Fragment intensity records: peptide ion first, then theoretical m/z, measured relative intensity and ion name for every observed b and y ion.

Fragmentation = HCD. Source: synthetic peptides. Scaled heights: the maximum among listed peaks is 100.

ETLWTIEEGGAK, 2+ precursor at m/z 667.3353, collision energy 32
147.113 4 y1
218.150 3 y2
231.098 18 b2
275.171 6 y3
332.193 24 y4
344.182 10 b3
461.235 21 y5
495.748 2 y9 2+
530.261 5 b4
590.278 36 y6
631.309 2 b5
703.362 38 y7
804.410 100 y8
990.489 52 y9
1103.573 12 y10

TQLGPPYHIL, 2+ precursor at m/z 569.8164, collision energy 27
132.102 3 y1
230.114 100 b2
245.186 5 y2
343.198 35 b3
370.211 7 y6 2+
382.245 6 y3
398.721 1 y7 2+
400.219 10 b4
447.727 5 b8 2+
455.263 2 y8 2+
504.269 2 b9 2+
519.293 2 y9 2+
642.361 6 y5
739.414 55 y6
796.435 65 y7
894.447 3 b8
909.519 77 y8

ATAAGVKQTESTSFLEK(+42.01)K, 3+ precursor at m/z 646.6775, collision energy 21
147.113 11 y1
173.092 39 b2
244.129 12 b3
315.166 25 b4
317.218 20 y2
353.710 10 y5 2+
364.208 1 b8 2+
372.188 5 b5
397.226 15 y6 2+
414.732 7 b9 2+
446.261 36 y3
447.750 14 y7 2+
471.256 18 b6
479.254 28 b10 2+
491.266 17 y8 2+
522.770 15 b11 2+
555.787 15 y9 2+
559.345 59 y4
573.293 10 b12 2+
606.311 5 y10 2+
616.810 10 b13 2+
690.344 5 b14 2+
706.413 70 y5
727.410 8 b8
734.388 19 y12 2+
746.886 7 b15 2+
783.922 12 y13 2+
793.445 68 y6
811.407 6 b16 2+
812.433 71 y14 2+
828.457 8 b9
847.952 48 y15 2+
883.470 100 y16 2+
894.493 20 y7
896.460 6 b17 2+
933.994 6 y17 2+
957.500 22 b10
981.525 46 y8
1044.532 9 b11
1110.568 4 y9
1145.580 6 b12
1211.615 2 y10
1232.612 4 b13

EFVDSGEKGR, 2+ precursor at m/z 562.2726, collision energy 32
175.119 5 y1
232.140 11 y2
273.653 2 y5 2+
277.118 48 b2
317.169 30 y6 2+
360.235 16 y3
374.683 23 y7 2+
376.187 3 b3
424.217 39 y8 2+
489.278 5 y4
491.214 1 b4
497.751 18 y9 2+
546.299 29 y5
633.331 58 y6
748.358 100 y7
847.427 58 y8
994.495 2 y9

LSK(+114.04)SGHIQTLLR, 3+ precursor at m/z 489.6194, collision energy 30
175.119 9 y1
201.123 11 b2
288.203 4 y2
362.690 5 b6 2+
372.242 2 y6 2+
401.287 5 y3
419.233 1 b7 2+
440.772 8 y7 2+
443.261 2 b3
469.283 8 y8 2+
483.262 2 b8 2+
502.335 19 y4
512.799 34 y9 2+
533.786 1 b9 2+
630.393 35 y5
633.867 49 y10 2+
677.383 100 y11 2+
724.374 10 b6
743.477 18 y6
880.536 4 y7
937.558 7 y8
1024.590 14 y9
1066.564 1 b9

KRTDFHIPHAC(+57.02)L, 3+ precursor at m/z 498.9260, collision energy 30
132.102 18 y1
251.143 3 b4 2+
292.133 51 y2
324.677 2 b5 2+
363.170 10 y3
393.206 100 b6 2+
424.216 15 y7 2+
449.748 56 b7 2+
497.750 45 y8 2+
500.229 13 y4
501.278 75 b4
566.804 52 b9 2+
597.281 66 y5
602.323 49 b10 2+
648.346 7 b5
682.338 14 b11 2+
710.365 25 y6
785.405 17 b6
847.424 2 y7
898.489 29 b7

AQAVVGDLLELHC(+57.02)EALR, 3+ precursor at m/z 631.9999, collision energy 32
175.119 21 y1
200.103 100 b2
271.140 69 b3
288.203 3 y2
359.240 6 y3
370.208 16 b4
393.190 3 y6 2+
488.283 6 y4
514.253 6 y8 2+
570.795 13 y9 2+
627.337 23 y10 2+
648.313 27 y5
684.851 5 y11 2+
713.361 54 y12 2+
762.896 80 y13 2+
785.372 61 y6
812.430 24 y14 2+
847.948 40 y15 2+
898.456 38 y7
1027.499 49 y8
1140.583 30 y9
1253.667 4 y10
1425.715 16 y12

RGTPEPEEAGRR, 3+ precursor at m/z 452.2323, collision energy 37
158.092 4 b3 2+
166.114 1 y2 2+
175.119 48 y1
194.624 2 y3 2+
206.619 8 b4 2+
214.130 5 b2
230.143 39 y4 2+
294.664 29 y5 2+
315.178 68 b3
319.666 1 b6 2+
331.220 1 y2
359.186 3 y6 2+
388.242 7 y3
407.712 88 y7 2+
412.230 3 b4
459.279 13 y4
472.233 2 y8 2+
520.760 15 y9 2+
541.273 100 b5
571.283 24 y10 2+
588.321 11 y5
590.789 7 b11 2+
599.794 28 y11 2+
638.326 1 b6
717.364 6 y6
767.368 13 b7
814.417 10 y7
896.411 5 b8
1024.469 2 b10

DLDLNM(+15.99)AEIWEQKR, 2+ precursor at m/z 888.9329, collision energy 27
175.119 30 y1
229.118 25 b2
303.214 15 y2
344.145 100 b3
431.272 25 y3
457.229 15 b4
560.315 35 y4
571.272 15 b5
603.800 10 y9 2+
660.822 45 y10 2+
717.364 60 y11 2+
718.308 20 b6
746.394 75 y5
774.877 65 y12 2+
789.345 10 b7
831.419 30 y13 2+
859.478 55 y6
918.387 15 b8
988.521 45 y7
1031.471 10 b9
1059.558 60 y8
1206.594 25 y9
1320.636 25 y10

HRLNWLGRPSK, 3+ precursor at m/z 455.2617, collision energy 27
147.113 7 y1
147.587 3 b2 2+
204.129 2 b3 2+
261.151 11 b4 2+
272.664 2 y5 2+
294.167 4 b2
329.206 7 y6 2+
331.198 4 y3
354.190 48 b5 2+
410.732 22 b6 2+
422.245 5 y7 2+
439.243 1 b7 2+
479.267 1 y8 2+
487.299 2 y4
517.294 6 b8 2+
521.294 22 b4
535.809 2 y9 2+
544.320 100 y5
565.820 1 b9 2+
609.336 11 b10 2+
613.859 13 y10 2+
657.404 27 y6
707.374 26 b5
843.484 4 y7